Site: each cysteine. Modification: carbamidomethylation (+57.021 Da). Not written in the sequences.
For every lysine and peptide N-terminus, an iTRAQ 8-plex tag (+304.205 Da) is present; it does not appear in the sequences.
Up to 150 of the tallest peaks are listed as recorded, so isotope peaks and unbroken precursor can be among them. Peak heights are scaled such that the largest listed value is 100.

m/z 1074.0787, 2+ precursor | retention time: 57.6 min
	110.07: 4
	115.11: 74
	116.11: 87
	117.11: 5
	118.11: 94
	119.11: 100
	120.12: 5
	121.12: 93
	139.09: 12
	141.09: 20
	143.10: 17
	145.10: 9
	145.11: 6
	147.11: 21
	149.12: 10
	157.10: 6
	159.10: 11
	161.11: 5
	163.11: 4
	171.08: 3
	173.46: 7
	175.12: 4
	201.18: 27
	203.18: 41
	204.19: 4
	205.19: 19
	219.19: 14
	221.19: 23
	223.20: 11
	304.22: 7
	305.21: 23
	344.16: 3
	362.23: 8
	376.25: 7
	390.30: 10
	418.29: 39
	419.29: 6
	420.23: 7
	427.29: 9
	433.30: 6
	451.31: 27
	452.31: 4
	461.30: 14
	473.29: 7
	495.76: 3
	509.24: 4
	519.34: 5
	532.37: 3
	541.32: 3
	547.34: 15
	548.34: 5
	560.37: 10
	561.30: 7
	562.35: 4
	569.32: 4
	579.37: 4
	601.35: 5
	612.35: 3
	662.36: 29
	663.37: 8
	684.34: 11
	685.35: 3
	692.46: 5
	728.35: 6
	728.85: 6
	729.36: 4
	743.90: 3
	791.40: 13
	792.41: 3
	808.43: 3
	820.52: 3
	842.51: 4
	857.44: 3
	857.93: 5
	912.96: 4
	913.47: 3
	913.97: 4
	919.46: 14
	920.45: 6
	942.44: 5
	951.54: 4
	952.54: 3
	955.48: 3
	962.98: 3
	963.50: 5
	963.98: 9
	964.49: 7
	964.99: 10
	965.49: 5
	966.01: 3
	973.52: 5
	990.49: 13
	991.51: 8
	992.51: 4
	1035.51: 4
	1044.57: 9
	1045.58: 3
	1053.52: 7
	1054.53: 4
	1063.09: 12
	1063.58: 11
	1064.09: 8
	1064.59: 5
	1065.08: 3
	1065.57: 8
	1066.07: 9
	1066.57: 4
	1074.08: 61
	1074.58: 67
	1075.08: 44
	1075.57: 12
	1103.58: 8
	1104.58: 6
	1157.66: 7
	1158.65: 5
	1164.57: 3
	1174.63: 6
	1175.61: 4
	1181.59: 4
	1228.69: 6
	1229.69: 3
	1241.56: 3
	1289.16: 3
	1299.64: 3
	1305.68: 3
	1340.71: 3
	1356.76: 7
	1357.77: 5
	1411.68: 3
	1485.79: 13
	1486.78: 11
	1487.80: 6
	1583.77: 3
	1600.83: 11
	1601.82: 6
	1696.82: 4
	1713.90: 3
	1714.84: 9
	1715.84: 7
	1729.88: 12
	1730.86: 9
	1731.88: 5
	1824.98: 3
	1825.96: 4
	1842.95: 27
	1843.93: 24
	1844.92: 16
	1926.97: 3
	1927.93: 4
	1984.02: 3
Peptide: unknown

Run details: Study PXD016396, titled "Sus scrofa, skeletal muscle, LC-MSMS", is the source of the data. The origin of the sample is Sus scrofa domesticus. Weaned piglets were fed a control diet (1.31% lysine), a lysine-deficient diet (0.83%), or a lysine-deficient diet followed by rescue with the control level, to test whether satellite cells and the mTORC1 pathway mediate lysine-driven muscle growth. Longissimus dorsi muscle from day 28 was analysed by 8-plex iTRAQ proteomics, with the three diet groups multiplexed in each run. Experimental condition: run type: fraction series; strain: Duroc x Landrace x Large White crossbred; material: longissimus dorsi skeletal muscle; multiplexed diets: control (1.31% lysine), lysine deficiency (0.83% lysine), lysine rescue, pooled reference; fraction: 10. The peptides come from proteins digested with trypsin. Data were collected with HCD fragmentation on Orbitrap Fusion.